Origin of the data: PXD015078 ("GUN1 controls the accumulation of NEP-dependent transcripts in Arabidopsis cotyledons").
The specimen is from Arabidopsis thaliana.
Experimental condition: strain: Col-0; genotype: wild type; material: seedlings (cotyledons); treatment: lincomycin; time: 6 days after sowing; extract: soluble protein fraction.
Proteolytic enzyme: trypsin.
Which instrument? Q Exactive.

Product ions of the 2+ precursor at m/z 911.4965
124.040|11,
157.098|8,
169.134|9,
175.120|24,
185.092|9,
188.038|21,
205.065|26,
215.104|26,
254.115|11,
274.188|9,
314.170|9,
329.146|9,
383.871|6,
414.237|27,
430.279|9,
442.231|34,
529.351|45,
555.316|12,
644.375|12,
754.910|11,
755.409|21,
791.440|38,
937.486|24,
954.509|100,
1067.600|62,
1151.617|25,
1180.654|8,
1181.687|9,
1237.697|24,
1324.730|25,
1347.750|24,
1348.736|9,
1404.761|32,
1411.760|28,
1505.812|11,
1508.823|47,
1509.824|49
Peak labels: 175.120 (y1), 274.188 (y2), 430.279 (y4), 529.351 (y5), 644.375 (y6), 791.440 (y7), 954.509 (y8), 1067.600 (y9), 1237.697 (y11), 1324.730 (y12), 1411.760 (y13), 1508.823 (y14), 754.910 (y14^2), 215.104 (b2), 314.170 (b3), 937.486 (y8-NH3), 157.098 (int VG), 185.092 (int PS), 329.146 (int PSSG), 442.231 (int PSSGL), 555.316 (int PSSGLI), 1509.824 (y14 13C)
Rank 1: VDVPSSGLIYFDVGVVR
Confidence: 99%
Modified residues: none | Molecular formula: C84H132N20O25 | Theoretical neutral mass: 1820.9672 Da | Cleavages seen: 13 of 16 | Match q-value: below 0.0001 | Measured neutral mass: 1820.978 Da | Stretches of unproven order: V1-D2, G7-L8, G14-V15